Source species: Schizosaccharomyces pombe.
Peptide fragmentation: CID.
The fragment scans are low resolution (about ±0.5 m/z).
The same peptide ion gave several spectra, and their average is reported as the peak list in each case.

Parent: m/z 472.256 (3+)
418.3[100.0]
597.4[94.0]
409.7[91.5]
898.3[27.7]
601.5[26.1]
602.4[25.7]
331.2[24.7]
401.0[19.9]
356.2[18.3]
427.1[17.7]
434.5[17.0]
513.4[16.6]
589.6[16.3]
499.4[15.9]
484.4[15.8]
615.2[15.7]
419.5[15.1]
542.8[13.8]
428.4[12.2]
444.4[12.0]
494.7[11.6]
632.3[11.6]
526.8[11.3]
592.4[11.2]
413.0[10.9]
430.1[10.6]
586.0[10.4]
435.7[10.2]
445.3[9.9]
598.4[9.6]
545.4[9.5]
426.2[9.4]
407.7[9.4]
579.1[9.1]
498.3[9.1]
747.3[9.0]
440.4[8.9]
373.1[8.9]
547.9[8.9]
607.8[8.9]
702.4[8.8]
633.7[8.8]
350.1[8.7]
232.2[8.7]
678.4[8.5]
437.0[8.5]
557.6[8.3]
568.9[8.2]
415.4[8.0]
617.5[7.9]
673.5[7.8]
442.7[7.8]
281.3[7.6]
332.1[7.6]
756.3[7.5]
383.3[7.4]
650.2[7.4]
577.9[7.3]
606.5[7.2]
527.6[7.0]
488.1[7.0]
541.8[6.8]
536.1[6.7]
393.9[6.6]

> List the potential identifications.
AELIAVADDVSVGR
Estimated probability: 99%

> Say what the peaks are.
* 232.2 = y2
* 331.2 = y3
* 418.3 = y4
* 632.3 = y6
* 747.3 = y7
* 409.7 = y8(2+)
* 494.7 = y10(2+)
* 607.8 = y12(2+)
* 427.1 = b4
* 498.3 = b5
* 597.4 = b6
* 898.3 = b9
* 592.4 = b12(2+)
* 383.3 = b8-H2O(2+)
* 598.4 = b6 M+1

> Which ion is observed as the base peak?
The peak at m/z 418.3 belongs to y4, i.e. the last 4 residues (SVGR), charge 1+.

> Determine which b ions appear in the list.
b4, b5, b6, b9 and b12.

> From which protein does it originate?
Dihydroxyacetone kinase 1 (dak1, O13902), residues 127 to 140.